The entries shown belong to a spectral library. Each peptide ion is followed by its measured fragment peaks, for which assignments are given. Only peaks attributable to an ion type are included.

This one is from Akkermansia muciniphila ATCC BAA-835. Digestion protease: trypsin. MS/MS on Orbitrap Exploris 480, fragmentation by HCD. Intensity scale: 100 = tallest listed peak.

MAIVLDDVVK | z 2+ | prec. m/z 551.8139
104.053:36 (M immonium)
129.102:11 (y1-H2O)
147.113:8 (y1)
175.090:52 (a2)
185.165:21 (internal-IV-CO)
203.085:78 (b2)
213.160:12 (internal-IV)
246.181:10 (y2)
284.198:4 (internal-AIV)
316.169:32 (b3)
330.130:7 (internal-DDV)
344.146:8 (internal-LDD)
345.251:7 (y3)
429.196:9 (internal-DDVV)
443.213:21 (internal-VLDD)
460.277:13 (y4)
575.304:23 (y5)
688.388:91 (y6)
787.456:100 (y7)
900.541:51 (y8)
971.577:34 (y9)
Confidence: 99%

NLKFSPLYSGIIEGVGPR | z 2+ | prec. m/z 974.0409
120.081:6 (F immonium)
175.119:9 (y1)
200.139:29 (a2)
228.134:16 (b2)
242.187:5 (internal-LK)
329.190:4 (y3)
339.201:6 (b3-NH3)
356.230:13 (b3)
363.203:6 (internal-KFS)
485.285:23 (y5)
486.276:9 (b4-NH3)
503.298:38 (b4)
572.318:7 (b5-H2O)
573.311:5 (b5-NH3)
590.330:34 (b5)
614.324:5 (y6)
727.406:5 (y7)
860.476:35 (y16++)
897.519:12 (y9)
917.026:5 (y17++)
963.526:5 (b8)
965.034:14 (precursor-H2O++)
984.547:26 (y10)
1147.614:18 (y11)
1260.688:7 (y12)
1357.750:100 (y13)
1444.781:60 (y14)
1591.849:52 (y15)
Confidence: 99%